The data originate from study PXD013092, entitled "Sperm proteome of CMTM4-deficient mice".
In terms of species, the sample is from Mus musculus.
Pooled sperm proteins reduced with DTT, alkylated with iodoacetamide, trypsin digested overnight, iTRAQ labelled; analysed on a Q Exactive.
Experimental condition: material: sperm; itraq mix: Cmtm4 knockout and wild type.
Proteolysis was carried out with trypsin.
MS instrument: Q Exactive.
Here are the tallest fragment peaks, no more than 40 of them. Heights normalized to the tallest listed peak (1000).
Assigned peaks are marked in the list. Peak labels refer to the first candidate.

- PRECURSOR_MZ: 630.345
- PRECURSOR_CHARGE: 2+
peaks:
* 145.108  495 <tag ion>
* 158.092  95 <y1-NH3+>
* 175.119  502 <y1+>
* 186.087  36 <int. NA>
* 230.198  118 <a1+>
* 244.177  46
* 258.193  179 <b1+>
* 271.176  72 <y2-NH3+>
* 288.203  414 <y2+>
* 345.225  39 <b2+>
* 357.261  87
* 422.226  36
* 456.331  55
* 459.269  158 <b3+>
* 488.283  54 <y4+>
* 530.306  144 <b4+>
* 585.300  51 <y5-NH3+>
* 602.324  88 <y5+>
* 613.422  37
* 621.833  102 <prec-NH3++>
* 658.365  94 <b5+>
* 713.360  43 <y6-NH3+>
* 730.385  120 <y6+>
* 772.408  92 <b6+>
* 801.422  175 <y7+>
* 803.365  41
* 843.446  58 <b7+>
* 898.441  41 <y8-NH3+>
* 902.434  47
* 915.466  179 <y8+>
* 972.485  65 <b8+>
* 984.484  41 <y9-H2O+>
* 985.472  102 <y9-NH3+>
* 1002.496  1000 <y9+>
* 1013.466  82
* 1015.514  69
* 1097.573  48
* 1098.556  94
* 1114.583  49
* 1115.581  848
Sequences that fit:
1) (itraq4)-ISNAQNAELR (very high)
Elemental formula: C49[13C]3H90N17[15N]O18 | Calculated mass: 1258.6751 Da | Bond coverage: 9 of 9 | Protein match: Aminopeptidase B (Rnpep, Q8VCT3) | Species: Mus musculus | Measured neutral mass: 1258.675 Da